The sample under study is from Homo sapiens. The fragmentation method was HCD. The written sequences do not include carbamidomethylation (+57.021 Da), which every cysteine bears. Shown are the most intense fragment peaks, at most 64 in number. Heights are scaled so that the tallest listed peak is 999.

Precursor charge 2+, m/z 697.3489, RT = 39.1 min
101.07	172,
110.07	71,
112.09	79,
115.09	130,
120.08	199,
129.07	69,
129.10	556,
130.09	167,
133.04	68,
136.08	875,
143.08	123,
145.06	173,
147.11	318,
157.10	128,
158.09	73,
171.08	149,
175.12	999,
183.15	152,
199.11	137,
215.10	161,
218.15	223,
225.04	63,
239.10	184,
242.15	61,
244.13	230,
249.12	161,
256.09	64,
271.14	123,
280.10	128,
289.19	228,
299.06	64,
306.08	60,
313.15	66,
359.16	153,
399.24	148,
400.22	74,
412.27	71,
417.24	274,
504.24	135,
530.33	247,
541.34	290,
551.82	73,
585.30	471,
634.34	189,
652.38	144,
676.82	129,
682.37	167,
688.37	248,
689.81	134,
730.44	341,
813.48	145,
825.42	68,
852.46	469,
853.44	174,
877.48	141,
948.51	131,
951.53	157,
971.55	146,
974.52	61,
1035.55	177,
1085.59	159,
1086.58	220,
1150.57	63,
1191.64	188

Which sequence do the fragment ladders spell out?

Precursor: m/z 697.3489; charge: 2+; neutral mass: 1392.683 Da.

y ions: C-terminus first, starting mass water plus a proton (19.018):
y1 147.11: +128.09 = K
y2 218.15: +71.04 = A
y3 289.19: +71.04 = A
y4 417.24: +128.05 = Q
y5 530.33: +113.09 = L/I
y7 730.44: +200.11 = a gap consistent with L/I + S, or T + V
y8 877.48: +147.04 = M(+15.99)
y9 948.51: +71.03 = A
y10 1035.55: +87.04 = S
y11 1150.57: +115.02 = D
Step from the final y ion to the whole peptide (MH+): 243.12 = a gap consistent with D + K, or G + W, or R + S

Reading the b ions from the N-terminus, with a proton (1.007) as the start:
b2 145.06: +144.05 = a gap consistent with G + S
b3 244.13: +99.07 = V
b4 359.16: +115.03 = D

Result: [144.05 Da]VDSAM[Oxidation][200.11 Da]LQAAK, incomplete where a mass is shown. I and L are not distinguished.

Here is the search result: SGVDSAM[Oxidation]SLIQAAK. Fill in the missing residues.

SG weighs 144.053, for the gap of 144.05.
SL weighs 200.116, for the gap of 200.11.
Peptide mass: 1392.692 Da (calculated).

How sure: fairly high, 90%
Ion assignments:
| m/z | ion |
|---|---|
| 101.07 | imm. Q |
| 129.10 | y1-18 |
| 130.09 | y1-17 |
| 145.06 | b2 |
| 147.11 | y1 |
| 218.15 | y2 |
| 244.13 | b3 |
| 271.14 | internal QAA |
| 289.19 | y3 |
| 359.16 | b4 |
| 399.24 | y4-18 |
| 400.22 | y4-17 |
| 417.24 | y4 |
| 530.33 | y5 |
| 730.44 | y7 |
| 813.48 | y8-64 |
| 877.48 | y8 |
| 948.51 | y9 |
| 971.55 | y10-64 |
| 1035.55 | y10 |
| 1150.57 | y11 |